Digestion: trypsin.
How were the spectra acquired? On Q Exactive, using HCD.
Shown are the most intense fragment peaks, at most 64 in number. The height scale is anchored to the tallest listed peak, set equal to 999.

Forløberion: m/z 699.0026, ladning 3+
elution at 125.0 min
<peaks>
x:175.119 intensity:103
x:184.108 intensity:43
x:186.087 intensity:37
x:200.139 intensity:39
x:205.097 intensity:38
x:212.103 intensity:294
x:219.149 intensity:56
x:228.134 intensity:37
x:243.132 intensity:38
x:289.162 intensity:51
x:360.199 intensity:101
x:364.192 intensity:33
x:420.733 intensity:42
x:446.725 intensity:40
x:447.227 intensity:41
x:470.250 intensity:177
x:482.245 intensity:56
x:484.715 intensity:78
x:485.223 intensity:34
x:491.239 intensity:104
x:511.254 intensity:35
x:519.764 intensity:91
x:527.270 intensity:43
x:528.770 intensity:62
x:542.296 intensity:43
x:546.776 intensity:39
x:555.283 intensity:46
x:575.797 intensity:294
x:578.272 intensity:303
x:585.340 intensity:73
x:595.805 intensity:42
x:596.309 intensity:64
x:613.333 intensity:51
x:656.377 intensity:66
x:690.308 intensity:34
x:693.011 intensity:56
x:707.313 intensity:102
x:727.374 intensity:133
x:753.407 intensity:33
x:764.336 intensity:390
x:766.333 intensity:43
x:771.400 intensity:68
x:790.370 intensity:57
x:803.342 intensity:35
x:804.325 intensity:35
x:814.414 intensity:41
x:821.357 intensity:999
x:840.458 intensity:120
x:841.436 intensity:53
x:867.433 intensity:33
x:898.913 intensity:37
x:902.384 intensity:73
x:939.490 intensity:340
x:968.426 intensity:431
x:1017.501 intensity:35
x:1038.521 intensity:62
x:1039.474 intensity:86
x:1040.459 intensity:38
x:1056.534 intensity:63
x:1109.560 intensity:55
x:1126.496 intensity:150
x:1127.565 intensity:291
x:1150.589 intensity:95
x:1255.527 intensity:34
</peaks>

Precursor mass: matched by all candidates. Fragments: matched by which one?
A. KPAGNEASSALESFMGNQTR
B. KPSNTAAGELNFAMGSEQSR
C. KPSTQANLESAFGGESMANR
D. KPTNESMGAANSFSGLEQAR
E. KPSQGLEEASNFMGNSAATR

The answer is C. Matched b and y ions by option: 1 for A, 4 for B, 21 for C, 1 for D and 2 for E.

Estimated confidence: 99%
Assigned peaks: 175.119 y1, 186.087 int. AN, 200.139 int. NL-CO, 205.097 int. FG, 228.134 int. NL, 243.132 int. LE, 289.162 y2, 360.199 y3, 364.192 b7^2, 420.733 b8^2, 484.715 y9^2, 491.239 y4, 519.764 b10-H2O^2, 528.770 b10^2, 542.296 b5, 555.283 b11-H2O^2, 578.272 y5, 585.340 a6, 596.309 b6-NH3, 613.333 b6, 707.313 y6, 727.374 b7, 764.336 y7, 803.342 y8-H2O, 804.325 y8-NH3, 821.357 y8, 840.458 b8, 968.426 y9, 1038.521 b10-H2O, 1056.534 b10, 1109.560 b11-H2O, 1126.496 y11, 1127.565 b11, 1255.527 y12